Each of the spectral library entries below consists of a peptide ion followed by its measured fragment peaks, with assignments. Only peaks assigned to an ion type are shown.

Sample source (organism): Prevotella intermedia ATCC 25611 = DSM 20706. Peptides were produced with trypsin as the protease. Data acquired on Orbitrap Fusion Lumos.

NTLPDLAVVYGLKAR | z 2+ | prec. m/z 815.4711
136.075 [20] (immonium Y)
175.119 [28] (y1+)
188.103 [88] (a2+)
198.087 [149] (b2-H2O+)
213.087 [85] (internal-PD)
216.098 [306] (b2+)
301.187 [20] (a3+)
311.171 [140] (b3-H2O+)
312.155 [16] (b3-NH3+)
326.171 [99] (internal-LPD)
329.182 [86] (b3+)
374.251 [21] (y3+)
397.208 [91] (internal-PDLA)
487.335 [15] (y4+)
496.276 [59] (internal-PDLAV)
544.356 [77] (y5+)
545.347 [25] (y10++)
595.343 [25] (internal-PDLAVV)
651.383 [176] (y12++)
707.420 [161] (y6+)
806.488 [219] (y7+)
905.556 [208] (y8+)
976.593 [220] (y9+)
1089.676 [136] (y10+)
1204.701 [84] (y11+)
1284.734 [34] (y12-NH3+)
1301.755 [999] (y12+)
1414.839 [40] (y13+)
Match confidence: very high, 99%

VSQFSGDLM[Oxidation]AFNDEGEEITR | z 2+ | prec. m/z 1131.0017
175.118 [374] (y1+)
216.097 [322] (internal-SQ)
260.087 [164] (internal-SGD)
276.166 [287] (y2+)
297.155 [410] (b3-H2O+)
315.166 [238] (b3+)
363.166 [177] (internal-SQF)
389.250 [292] (y3+)
407.156 [128] (internal-FSGD)
518.293 [326] (y4+)
704.357 [581] (y6+)
815.388 [155] (y7-H2O+)
833.399 [852] (y7+)
948.425 [301] (y8+)
1045.443 [150] (y9-NH3+)
1062.468 [727] (y9+)
1209.536 [765] (y10+)
1280.573 [999] (y11+)
1363.609 [548] (y12-CH4SO+)
1427.609 [206] (y12+)
1476.693 [450] (y13-CH4SO+)
1540.690 [120] (y13+)
1591.720 [133] (y14-CH4SO+)
1648.741 [351] (y15-CH4SO+)
1735.773 [372] (y16-CH4SO+)
1799.765 [129] (y16+)
Match confidence: very high, 99%

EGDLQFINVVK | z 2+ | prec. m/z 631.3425
88.039 [96] (immonium D)
101.071 [103] (immonium Q)
120.080 [135] (immonium F)
129.102 [296] (y1-H2O+)
130.086 [176] (y1-NH3+)
147.112 [405] (y1+)
169.060 [182] (b2-H2O+)
214.118 [114] (internal-NV)
228.134 [149] (internal-IN)
242.150 [172] (internal-LQ)
246.181 [346] (y2+)
284.088 [623] (b3-H2O+)
302.098 [485] (b3+)
313.187 [95] (internal-NVV)
327.203 [146] (internal-INV)
345.250 [149] (y3+)
375.203 [309] (internal-FIN)
389.218 [86] (internal-LQF)
397.172 [231] (b4-H2O+)
414.198 [94] (internal-GDLQ)
459.293 [513] (y4+)
474.271 [256] (internal-FINV)
525.230 [191] (b5-H2O+)
572.376 [424] (y5+)
672.298 [128] (b6-H2O+)
719.445 [999] (y6+)
830.477 [487] (y7-NH3+)
847.503 [468] (y7+)
960.586 [138] (y8+)
Match confidence: very high, 99%

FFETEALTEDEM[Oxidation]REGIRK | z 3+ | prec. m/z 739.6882
120.080 [999] (immonium F)
129.102 [211] (y1-H2O+)
147.112 [86] (y1+)
249.123 [129] (internal-FE-CO)
267.149 [856] (a2+)
277.118 [102] (internal-FE)
295.144 [322] (b2+)
424.187 [88] (b3+)
485.775 [80] (y8-CH4SO++)
517.773 [81] (y8++)
658.334 [128] (y11-CH4SO++)
690.332 [128] (y11++)
714.874 [140] (y12-CH4SO++)
746.873 [181] (y12++)
750.394 [203] (y13-CH4SO++)
782.392 [247] (y13++)
814.914 [119] (y14-CH4SO++)
815.415 [138] (y14-CH4SO++ M+1)
846.914 [139] (y14++)
847.416 [200] (y14++ M+1)
865.438 [315] (y15-CH4SO++)
888.919 [102] (y15-NH3++)
897.437 [399] (y15++)
929.959 [462] (y16-CH4SO++)
939.453 [207] (b8+)
952.953 [175] (y16-H2O++)
961.958 [499] (y16++)
962.459 [649] (y16++ M+1)
1003.495 [81] (y17-CH4SO++)
1003.995 [124] (y17-CH4SO++ M+1)
1035.493 [112] (y17++)
Match confidence: very high, 99%